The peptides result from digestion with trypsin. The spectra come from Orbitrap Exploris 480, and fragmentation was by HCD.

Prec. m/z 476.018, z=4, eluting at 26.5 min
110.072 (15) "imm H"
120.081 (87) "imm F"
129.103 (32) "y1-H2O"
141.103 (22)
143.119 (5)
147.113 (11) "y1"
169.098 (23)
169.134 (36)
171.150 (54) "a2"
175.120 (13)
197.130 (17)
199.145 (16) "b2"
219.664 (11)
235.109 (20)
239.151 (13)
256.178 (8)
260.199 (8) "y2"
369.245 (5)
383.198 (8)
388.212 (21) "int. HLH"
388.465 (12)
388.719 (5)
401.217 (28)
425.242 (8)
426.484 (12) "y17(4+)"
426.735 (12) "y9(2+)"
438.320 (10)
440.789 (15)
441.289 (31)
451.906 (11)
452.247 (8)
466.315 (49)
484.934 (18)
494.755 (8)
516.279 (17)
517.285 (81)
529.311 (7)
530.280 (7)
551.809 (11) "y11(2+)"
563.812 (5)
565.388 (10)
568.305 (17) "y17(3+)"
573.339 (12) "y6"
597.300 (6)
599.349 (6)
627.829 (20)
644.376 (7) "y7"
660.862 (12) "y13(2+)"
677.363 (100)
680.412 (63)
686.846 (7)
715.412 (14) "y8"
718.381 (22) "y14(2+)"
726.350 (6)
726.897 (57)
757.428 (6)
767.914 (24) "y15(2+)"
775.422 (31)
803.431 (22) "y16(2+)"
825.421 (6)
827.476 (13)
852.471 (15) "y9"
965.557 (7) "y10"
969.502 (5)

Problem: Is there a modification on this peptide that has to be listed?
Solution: No, none to report.

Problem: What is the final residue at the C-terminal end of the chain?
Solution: Lysine (K)

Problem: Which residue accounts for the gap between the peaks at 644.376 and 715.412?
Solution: Gap 71.036: alanine (A), residue mass 71.037.

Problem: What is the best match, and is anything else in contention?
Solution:
- VVPAVDFAHLHAAGQGALK (0.99)